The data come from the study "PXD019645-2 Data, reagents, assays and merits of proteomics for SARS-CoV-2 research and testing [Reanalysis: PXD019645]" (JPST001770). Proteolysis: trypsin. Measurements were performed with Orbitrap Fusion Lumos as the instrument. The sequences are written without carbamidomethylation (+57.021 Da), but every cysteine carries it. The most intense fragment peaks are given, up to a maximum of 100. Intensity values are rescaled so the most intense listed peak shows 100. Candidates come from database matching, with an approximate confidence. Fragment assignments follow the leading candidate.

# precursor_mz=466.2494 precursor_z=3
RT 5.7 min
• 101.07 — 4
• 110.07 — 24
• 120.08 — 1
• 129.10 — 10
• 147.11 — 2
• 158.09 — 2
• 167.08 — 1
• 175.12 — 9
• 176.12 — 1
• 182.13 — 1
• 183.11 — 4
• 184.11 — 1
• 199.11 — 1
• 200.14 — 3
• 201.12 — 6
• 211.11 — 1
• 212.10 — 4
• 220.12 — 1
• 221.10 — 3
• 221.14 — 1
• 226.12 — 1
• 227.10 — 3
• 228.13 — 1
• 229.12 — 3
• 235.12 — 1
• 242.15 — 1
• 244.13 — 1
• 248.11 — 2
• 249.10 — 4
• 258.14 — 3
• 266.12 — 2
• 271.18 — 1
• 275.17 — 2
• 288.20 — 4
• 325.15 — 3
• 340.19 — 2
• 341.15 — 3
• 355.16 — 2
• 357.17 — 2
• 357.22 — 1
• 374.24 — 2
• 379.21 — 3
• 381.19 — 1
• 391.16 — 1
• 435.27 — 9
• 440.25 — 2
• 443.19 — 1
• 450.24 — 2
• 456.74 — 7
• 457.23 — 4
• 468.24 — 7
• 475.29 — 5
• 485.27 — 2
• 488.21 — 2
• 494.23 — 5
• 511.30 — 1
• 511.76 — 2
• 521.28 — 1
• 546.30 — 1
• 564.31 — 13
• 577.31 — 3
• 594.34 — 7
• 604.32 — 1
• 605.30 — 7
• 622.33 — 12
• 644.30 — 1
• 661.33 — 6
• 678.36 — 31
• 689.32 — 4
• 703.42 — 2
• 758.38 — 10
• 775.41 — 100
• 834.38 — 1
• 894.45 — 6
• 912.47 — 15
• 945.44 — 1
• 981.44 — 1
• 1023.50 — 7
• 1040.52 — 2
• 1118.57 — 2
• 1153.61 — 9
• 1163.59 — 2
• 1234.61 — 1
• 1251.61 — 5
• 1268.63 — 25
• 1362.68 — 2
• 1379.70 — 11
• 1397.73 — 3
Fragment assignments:
175.12 y1 +R
288.20 y2 +I
435.27 y3 +F
564.31 y4 +E
678.36 y5 +N
775.41 y6 +P
912.47 y7 +H
456.74 y7^2+
1040.52 y8 +Q
1153.61 y9 +L
577.31 y9^2+
1268.63 y10 +D
244.13 b2 +KD
485.27 b4 +LQ
622.33 b5 +H
158.09 y1-NH3
271.18 y2-NH3
546.30 y4-H2O
661.33 y5-NH3
758.38 y6-NH3
379.21 y6-H2O^2+
894.45 y7-H2O
1023.50 y8-NH3
511.76 y8-H2O^2+
1251.61 y10-NH3
226.12 b2-H2O
227.10 b2-NH3
340.19 b3-NH3
468.24 b4-NH3
604.32 b5-H2O
605.30 b5-NH3
945.44 b8-NH3
594.34 a5
184.11 internal PN-CO
201.12 internal DL-CO
212.10 internal PN
229.12 internal DL
235.12 internal HP
242.15 internal LQ
266.12 internal QH
341.15 internal PNE
391.16 internal NEF
488.21 internal PNEF
494.23 internal DLQH
101.07 Imm-Q
110.07 Imm-H
120.08 Imm-F
Candidate: KDLQHPNEFIR
How sure: secure, 99%
Elemental formula: C62H97N19O18
Calculated monoisotopic mass: 1395.7259 Da
Matched intensity: 79%
Cleavages seen: 10 of 10
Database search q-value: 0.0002
Observed mass: 1395.726 Da
Residues the ladder does not order: none